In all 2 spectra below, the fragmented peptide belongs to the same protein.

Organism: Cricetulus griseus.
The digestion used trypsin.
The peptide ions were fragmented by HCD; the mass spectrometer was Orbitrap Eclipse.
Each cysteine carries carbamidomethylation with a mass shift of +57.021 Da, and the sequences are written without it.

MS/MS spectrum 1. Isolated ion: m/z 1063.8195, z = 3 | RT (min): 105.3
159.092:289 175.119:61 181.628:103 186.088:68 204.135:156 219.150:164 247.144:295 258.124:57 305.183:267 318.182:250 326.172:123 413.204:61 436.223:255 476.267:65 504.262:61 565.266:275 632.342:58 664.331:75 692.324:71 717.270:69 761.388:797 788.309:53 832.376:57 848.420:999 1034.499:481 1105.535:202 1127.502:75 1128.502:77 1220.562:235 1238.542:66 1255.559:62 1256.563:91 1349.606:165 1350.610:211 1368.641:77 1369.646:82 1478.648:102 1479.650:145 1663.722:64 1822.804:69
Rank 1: VFAWGMGTNYQLGTGQEEDAWSPVEMTGK
Assignment confidence: 99%
Alternatives: n/a
Explained peaks:
159.092 289 imm W
175.119 61 none
181.628 103 none
186.088 68 internal-GQ
204.135 156 y2
219.150 164 a2
247.144 295 b2
258.124 57 internal-AW
305.183 267 y3
318.182 250 b3
326.172 123 internal-PVE
413.204 61 internal-SPVE
436.223 255 y4
476.267 65 a4
504.262 61 b4
565.266 275 y5
632.342 58 none
664.331 75 y6
692.324 71 b6
717.270 69 none
761.388 797 y7
788.309 53 none
832.376 57 y15++
848.420 999 y8
1034.499 481 y9
1105.535 202 y10
1127.502 75 b10
1128.502 77 b10 M+1
1220.562 235 y11
1238.542 66 b11-NH3
1255.559 62 b11
1256.563 91 b11 M+1
1349.606 165 y12
1350.610 211 y12 M+1
1368.641 77 b12
1369.646 82 b12 M+1
1478.648 102 y13
1479.650 145 y13 M+1
1663.722 64 y15
1822.804 69 none

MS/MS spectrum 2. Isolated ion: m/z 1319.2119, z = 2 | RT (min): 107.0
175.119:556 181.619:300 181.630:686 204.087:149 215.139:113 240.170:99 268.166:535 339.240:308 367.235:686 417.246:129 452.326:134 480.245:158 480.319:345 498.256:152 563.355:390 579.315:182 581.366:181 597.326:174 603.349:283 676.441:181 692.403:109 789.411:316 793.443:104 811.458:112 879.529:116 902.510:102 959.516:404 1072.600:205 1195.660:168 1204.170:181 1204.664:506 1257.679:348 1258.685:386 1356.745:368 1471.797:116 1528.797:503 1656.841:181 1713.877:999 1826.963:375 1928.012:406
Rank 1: TEPGLVLTLGQGDVGQLGLGESVLER
Assignment confidence: 99%
Alternatives: n/a
Explained peaks:
175.119 556 y1
181.619 300 none
181.630 686 none
204.087 149 none
215.139 113 internal-LT
240.170 99 none
268.166 535 internal-PGL
339.240 308 none
367.235 686 internal-PGLV
417.246 129 y3
452.326 134 none
480.245 158 b5-H2O
480.319 345 internal-PGLVL
498.256 152 b5
563.355 390 none
579.315 182 b6-H2O
581.366 181 internal-PGLVLT
597.326 174 b6
603.349 283 y5
676.441 181 none
692.403 109 b7-H2O
789.411 316 y7
793.443 104 b8-H2O
811.458 112 b8
879.529 116 none
902.510 102 none
959.516 404 y9
1072.600 205 y10
1195.660 168 y24-NH3++
1204.170 181 y24++
1204.664 506 y24++ M+1
1257.679 348 y12
1258.685 386 y12 M+1
1356.745 368 y13
1471.797 116 none
1528.797 503 y15
1656.841 181 none
1713.877 999 y17
1826.963 375 y18
1928.012 406 y19

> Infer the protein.
Regulator of chromosome condensation (Rcc1, A0A9J7JUE9).

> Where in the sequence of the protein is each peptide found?
TEPGLVLTLGQGDVGQLGLGESVLER (78-103), VFAWGMGTNYQLGTGQEEDAWSPVEMTGK (412-440).

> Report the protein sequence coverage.
The coverage comes to 55 of 467 residues, or 12%.